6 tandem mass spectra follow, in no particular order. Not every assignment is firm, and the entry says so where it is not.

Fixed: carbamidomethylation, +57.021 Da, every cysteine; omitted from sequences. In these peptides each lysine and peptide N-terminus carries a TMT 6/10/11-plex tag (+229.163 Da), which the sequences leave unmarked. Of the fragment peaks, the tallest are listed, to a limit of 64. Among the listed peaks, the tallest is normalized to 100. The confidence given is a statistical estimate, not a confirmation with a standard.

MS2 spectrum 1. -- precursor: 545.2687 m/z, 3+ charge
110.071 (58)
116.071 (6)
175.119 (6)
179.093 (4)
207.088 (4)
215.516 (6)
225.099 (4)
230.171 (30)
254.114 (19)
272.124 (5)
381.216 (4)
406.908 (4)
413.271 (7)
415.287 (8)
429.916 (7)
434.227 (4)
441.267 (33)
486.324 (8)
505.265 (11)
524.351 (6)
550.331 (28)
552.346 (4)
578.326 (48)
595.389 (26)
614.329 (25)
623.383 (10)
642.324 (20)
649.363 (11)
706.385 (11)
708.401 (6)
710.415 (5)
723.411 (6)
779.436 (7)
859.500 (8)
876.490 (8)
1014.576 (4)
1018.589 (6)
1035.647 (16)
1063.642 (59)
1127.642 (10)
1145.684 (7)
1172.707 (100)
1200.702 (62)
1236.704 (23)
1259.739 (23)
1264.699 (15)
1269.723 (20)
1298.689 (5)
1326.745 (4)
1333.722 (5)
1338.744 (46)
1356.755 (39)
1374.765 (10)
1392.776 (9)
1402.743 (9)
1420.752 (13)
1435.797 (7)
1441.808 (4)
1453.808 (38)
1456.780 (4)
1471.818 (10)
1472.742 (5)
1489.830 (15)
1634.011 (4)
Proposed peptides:
1) M(ox)GAHAGKHSS(ph)P (prob. 65%)
2) M(ox)GAHAGKHS(ph)SP (prob. 25%)
Too few site-determining ions to place the modification firmly.
Annotation (best match): y1 at 116.07; b2 at 434.23; b3 at 505.27; b4 at 642.32; b7 at 1127.64; b8 at 1264.70; y3-H3PO4 at 272.12; b3-CH4SO at 441.27; b4-CH4SO at 578.33; b5-CH4SO at 649.36; b6-CH4SO at 706.39; b7-CH4SO at 1063.64; b8-CH4SO at 1200.70; b9-H2O at 1333.72; b10-H3PO4 at 1420.75; a4 at 614.33; a8 at 1236.70; imm. H at 110.07; intact tag at 230.17

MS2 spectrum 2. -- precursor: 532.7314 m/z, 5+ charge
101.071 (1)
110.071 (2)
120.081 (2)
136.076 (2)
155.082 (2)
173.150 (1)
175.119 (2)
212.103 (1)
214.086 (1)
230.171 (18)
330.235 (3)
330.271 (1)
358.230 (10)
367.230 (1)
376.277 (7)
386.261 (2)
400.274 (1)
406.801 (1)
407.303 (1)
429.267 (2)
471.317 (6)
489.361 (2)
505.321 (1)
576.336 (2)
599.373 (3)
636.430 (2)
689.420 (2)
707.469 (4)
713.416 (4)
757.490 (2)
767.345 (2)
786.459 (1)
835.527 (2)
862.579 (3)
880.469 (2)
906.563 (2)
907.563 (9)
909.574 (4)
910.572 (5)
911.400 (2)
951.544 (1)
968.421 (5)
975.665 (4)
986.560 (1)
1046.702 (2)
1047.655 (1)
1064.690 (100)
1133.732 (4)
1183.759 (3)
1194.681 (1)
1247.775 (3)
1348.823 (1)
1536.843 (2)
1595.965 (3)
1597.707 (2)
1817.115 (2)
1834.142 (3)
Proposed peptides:
1) QIQNIKQTNSALKEK (prob. 99%)
Annotation: y1 at 376.28; y2 at 505.32; y3 at 862.58; y4 at 975.67; y5 at 1046.70; y6 at 1133.73; y7 at 1247.78; y8 at 1348.82; y10 at 1834.14; b1 at 358.23; b2 at 471.32; b3 at 599.37; b4 at 713.42; b6 at 1183.76; y10-NH3 at 1817.12; a1 at 330.24; imm. Q at 101.07; intact tag at 230.17

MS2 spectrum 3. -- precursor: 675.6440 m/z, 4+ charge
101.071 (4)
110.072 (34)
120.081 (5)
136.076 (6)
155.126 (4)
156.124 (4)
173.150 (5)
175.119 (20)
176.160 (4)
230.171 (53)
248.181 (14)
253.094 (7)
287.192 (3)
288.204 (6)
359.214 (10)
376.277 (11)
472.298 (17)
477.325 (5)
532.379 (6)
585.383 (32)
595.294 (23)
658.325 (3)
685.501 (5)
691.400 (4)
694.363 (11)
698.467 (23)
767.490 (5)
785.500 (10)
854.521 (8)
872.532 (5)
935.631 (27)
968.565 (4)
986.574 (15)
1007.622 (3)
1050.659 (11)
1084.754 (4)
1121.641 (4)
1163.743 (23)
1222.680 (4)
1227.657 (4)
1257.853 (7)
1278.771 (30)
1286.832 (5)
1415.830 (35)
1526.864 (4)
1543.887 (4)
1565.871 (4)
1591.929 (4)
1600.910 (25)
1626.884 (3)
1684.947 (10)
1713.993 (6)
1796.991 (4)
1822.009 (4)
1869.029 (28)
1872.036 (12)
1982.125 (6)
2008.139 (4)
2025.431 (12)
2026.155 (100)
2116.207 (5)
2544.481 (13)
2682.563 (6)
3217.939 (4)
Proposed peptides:
1) ELILSSNIGQHDLDTKTK (prob. 99%)
Annotation: y1 at 376.28; y2 at 477.33; y4 at 935.63; y5 at 1050.66; y6 at 1163.74; y7 at 1278.77; y8 at 1415.83; y9 at 1543.89; y10 at 1600.91; y11 at 1713.99; b1 at 359.21; b2 at 472.30; b3 at 585.38; b4 at 698.47; b5 at 785.50; b6 at 872.53; b7 at 986.57; y9-NH3 at 1526.86; b5-H2O at 767.49; b6-H2O at 854.52; b7-H2O at 968.57; internal HD at 253.09; imm. Q at 101.07; imm. H at 110.07; intact tag at 230.17

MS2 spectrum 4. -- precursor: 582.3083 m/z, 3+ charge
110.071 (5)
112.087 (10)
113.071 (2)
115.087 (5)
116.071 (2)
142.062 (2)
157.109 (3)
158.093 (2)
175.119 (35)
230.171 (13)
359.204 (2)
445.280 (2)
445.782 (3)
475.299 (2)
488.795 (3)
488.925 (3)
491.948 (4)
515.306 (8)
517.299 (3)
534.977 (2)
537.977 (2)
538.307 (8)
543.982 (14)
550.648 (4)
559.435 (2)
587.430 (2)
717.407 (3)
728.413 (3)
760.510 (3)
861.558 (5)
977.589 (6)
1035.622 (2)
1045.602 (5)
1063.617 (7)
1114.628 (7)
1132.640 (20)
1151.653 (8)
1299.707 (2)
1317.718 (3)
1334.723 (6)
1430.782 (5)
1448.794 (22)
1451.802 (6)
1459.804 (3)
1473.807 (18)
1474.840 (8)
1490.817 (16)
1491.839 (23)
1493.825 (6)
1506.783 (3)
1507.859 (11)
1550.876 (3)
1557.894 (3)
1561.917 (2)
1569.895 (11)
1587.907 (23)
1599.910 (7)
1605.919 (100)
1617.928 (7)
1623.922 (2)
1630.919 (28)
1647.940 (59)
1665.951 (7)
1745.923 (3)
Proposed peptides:
1) KGGSTSSS(ph)PSRR (prob. 85%)
Annotation: y1 at 175.12; y4 at 515.31; b1 at 587.43; b5(2+) at 445.28; b6(2+) at 488.80; b7 at 1063.62; y1-H2O at 157.11; y1-NH3 at 158.09; b7-H2O at 1045.60; b8-H3PO4 at 1132.64; a1 at 559.44; a7 at 1035.62; imm. R-NH3 at 112.09; intact tag at 230.17

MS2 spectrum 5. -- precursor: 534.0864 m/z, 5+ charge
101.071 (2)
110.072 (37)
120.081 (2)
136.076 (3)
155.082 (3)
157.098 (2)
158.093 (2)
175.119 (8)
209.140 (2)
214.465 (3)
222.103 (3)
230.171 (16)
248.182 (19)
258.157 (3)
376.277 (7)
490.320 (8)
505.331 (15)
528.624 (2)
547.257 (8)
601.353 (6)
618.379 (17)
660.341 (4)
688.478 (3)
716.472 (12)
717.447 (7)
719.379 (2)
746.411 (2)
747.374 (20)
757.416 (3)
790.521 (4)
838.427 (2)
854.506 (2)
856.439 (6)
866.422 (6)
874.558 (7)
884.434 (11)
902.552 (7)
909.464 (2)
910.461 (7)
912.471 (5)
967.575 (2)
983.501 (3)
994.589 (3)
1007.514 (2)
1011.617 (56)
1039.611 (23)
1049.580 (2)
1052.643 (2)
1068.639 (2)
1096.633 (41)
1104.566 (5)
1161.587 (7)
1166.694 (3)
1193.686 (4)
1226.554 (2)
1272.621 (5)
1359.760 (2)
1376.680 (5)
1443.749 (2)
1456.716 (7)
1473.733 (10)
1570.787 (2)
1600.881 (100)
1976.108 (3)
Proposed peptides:
1) DLSGKHPVS(ph)ALMEICNK (prob. 70%)
2) DLS(ph)GKHPVSALMEICNK (prob. 20%)
Too few site-determining ions to place the modification firmly.
Annotation (best match): y1 at 376.28; y2 at 490.32; y10 at 1473.73; y11 at 1570.79; y16(2+) at 1161.59; b6 at 1096.63; b7 at 1193.69; y4-NH3 at 746.41; imm. H at 110.07; intact tag at 230.17

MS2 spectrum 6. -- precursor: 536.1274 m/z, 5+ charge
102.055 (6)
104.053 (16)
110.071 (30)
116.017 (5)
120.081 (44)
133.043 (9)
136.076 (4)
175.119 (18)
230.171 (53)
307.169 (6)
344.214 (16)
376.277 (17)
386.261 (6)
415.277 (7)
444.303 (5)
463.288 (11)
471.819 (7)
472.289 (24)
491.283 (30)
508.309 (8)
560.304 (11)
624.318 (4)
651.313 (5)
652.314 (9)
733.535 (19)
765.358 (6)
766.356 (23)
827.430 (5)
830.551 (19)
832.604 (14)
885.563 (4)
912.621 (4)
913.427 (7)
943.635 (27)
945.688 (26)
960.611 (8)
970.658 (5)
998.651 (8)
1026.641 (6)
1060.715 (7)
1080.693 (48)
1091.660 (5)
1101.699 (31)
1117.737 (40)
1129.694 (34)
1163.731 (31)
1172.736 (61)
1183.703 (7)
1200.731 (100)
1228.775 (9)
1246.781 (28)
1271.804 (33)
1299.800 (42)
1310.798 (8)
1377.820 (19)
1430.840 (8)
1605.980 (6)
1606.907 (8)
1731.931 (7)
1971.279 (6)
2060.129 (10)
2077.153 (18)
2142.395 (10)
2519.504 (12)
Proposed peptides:
1) KRPASMAVMEGDLVKK (prob. 99%)
Annotation: y1 at 376.28; y2 at 733.54; y3 at 832.60; y4 at 945.69; y5 at 1060.72; y6 at 1117.74; y7 at 1246.78; y8 at 1377.82; b5 at 998.65; b6 at 1129.69; b7 at 1200.73; b8 at 1299.80; b9 at 1430.84; b12 at 1731.93; y7-H2O at 1228.78; b7-NH3 at 1183.70; a5 at 970.66; a6 at 1101.70; a7 at 1172.74; a8 at 1271.80; imm. E at 102.06; imm. M at 104.05; intact tag at 230.17

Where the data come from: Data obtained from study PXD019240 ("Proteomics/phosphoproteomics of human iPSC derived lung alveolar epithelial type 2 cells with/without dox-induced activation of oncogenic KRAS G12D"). Organism(s): Homo sapiens. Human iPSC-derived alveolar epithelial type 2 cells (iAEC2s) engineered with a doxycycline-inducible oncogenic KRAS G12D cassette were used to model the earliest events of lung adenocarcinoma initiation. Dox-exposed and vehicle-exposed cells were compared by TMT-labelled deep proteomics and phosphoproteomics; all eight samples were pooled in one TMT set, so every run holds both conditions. The digest was prepared with trypsin. Measurements were performed with Q Exactive HF-X as the instrument. Fragment m/z values are singly charged equivalents where a charge could be assigned, and as recorded otherwise.